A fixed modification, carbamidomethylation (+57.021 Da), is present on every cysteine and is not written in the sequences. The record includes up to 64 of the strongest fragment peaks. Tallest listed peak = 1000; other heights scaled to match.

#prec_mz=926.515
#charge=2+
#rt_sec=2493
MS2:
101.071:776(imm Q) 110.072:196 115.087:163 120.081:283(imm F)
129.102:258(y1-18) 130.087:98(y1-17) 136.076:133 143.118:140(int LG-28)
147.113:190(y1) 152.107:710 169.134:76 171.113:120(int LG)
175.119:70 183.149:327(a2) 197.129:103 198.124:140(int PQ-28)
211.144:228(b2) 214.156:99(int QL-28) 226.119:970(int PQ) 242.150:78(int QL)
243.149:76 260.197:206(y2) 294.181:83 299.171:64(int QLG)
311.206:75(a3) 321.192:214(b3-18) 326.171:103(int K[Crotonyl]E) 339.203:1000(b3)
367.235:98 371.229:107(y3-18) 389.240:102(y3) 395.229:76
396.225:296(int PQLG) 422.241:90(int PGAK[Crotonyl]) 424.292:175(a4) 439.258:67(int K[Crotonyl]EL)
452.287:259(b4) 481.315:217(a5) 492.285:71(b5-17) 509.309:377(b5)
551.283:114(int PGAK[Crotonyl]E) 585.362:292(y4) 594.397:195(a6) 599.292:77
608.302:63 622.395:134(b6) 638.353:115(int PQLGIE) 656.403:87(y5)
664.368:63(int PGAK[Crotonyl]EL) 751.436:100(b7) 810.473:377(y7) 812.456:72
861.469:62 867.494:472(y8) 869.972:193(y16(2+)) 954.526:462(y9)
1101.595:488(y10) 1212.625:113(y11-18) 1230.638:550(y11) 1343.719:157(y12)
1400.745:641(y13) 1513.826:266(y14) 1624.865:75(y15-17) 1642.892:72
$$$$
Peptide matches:
#1 LPQLGIEFSGPGAK[Crotonyl]ELK	almost certain
Molecular formula: C86H138N20O25
Share of listed intensity explained: 85%
Cleavages seen: 15 of 16
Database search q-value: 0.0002
Protein match: Stringent starvation protein A (sspA, P0ACA5)
Organism: Escherichia coli
Neutral mass: 1851.015 Da
Order not fixed by the main ion series: P11-G12

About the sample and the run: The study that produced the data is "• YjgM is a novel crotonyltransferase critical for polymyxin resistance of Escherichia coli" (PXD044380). The sample originates from Escherichia coli. Cleaved with trypsin. Spectra from Q Exactive, fragmentation method HCD.